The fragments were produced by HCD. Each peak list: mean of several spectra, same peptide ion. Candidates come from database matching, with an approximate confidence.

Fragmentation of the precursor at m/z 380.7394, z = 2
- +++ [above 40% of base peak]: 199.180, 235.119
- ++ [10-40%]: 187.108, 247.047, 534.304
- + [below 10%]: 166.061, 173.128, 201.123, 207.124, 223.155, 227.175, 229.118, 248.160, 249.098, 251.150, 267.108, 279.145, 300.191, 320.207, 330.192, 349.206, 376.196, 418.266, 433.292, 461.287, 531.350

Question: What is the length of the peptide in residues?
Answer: Peptide length = 7 residues.

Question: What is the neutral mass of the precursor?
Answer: Neutral mass: 759.464 Da; formula: (m/z − 1.00728) × 2.

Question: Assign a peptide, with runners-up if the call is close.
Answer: LLPHIPA
Assignment confidence: firm
Other contenders: none close

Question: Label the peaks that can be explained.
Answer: {"y2": 187.108, "y3": 300.191, "y5": 534.304, "b2": 227.175, "b4": 461.287, "a2": 199.180, "a4": 433.292}